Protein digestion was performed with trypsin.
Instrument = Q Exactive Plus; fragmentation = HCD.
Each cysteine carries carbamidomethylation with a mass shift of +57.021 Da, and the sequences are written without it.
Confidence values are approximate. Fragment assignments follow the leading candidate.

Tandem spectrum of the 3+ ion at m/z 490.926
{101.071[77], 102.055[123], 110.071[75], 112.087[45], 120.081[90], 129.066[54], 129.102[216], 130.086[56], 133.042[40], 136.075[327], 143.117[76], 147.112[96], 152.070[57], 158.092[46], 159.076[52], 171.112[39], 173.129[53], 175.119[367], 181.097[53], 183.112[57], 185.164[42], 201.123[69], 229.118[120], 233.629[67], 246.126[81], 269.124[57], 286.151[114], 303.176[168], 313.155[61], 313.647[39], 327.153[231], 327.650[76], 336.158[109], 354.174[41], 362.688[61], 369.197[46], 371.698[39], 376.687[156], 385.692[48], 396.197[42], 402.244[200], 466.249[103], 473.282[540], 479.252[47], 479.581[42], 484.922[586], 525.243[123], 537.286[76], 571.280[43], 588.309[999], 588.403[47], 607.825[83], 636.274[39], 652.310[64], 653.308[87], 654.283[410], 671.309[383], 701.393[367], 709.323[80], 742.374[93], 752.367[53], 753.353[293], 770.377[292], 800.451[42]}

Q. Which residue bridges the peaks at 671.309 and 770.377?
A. gap=99.068; residue=valine (V); residue mass=99.068

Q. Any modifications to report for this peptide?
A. No reportable modification.

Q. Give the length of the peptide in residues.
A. 12 residues in total.

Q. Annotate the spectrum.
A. 175.119 -> y1 | 303.176 -> y2 | 402.244 -> y3 | 473.282 -> y4 | 588.309 -> y5 | 701.393 -> y6 | 607.825 -> y10 2+ | 671.309 -> b5 | 336.158 -> b5 2+ | 770.377 -> b6 | 385.692 -> b6 2+ | 158.092 -> y1-NH3 | 286.151 -> y2-NH3 | 571.280 -> y5-NH3 | 396.197 -> b3-NH3 | 525.243 -> b4-NH3 | 654.283 -> b5-NH3 | 327.153 -> b5-H2O 2+ | 752.367 -> b6-H2O | 753.353 -> b6-NH3 | 376.687 -> b6-H2O 2+ | 101.071 -> a1 | 484.922 -> precursor-H2O 3+ | 143.117 -> internal AV-CO | 171.112 -> internal AV | 201.123 -> internal EV-CO | 229.118 -> internal EV | 102.055 -> imm E | 112.087 -> imm R-NH3

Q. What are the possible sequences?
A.
1. QQREEVLDAVQR 99%

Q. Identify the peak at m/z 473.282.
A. Ion: y4. m/z: 473.282. Corresponds to the last 4 residues (AVQR), charge 1+.

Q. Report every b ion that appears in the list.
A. b5 and b6.